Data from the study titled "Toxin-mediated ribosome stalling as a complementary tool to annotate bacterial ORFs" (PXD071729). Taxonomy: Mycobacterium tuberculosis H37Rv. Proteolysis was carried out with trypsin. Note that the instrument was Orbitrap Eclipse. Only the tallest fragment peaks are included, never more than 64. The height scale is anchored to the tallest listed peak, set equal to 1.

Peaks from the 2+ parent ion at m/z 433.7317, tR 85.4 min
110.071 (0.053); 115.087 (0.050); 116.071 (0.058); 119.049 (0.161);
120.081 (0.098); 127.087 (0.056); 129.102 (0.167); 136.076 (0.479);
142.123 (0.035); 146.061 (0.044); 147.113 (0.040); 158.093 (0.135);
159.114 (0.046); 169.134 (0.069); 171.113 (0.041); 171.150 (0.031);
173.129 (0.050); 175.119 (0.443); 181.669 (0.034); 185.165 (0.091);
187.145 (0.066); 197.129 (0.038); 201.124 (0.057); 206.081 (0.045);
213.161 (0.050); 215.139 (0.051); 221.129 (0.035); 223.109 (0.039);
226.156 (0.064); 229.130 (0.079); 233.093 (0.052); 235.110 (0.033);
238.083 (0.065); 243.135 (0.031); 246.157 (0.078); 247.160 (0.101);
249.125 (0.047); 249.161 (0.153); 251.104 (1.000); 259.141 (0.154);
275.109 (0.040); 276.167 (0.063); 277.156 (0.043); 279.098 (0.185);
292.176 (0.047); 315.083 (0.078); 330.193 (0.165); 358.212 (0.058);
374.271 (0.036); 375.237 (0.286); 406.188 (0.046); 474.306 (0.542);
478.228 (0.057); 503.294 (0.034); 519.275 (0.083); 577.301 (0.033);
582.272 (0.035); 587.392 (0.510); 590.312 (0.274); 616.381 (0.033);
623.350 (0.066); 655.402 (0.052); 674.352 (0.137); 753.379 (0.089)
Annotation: 136.076 (imm(Y)), 175.119 (y1), 590.312 (y5), 259.141 (b2-18), 249.161 (a2), 158.093 (y1-17), 753.379 (y6), 519.275 (y4), 406.188 (y3), 277.156 (b2)
What it could be:
- LYALAC(cam)R (fairly confident, 95%)
PTMs: carbamidomethylation on C6 | Theoretical neutral mass: 865.4480 Da | Precursor error: +1.0 ppm | Matched intensity: 26% | Taxon: Mycobacterium tuberculosis | Neutral mass: 865.449 Da | Stretches of unproven order: A5-C6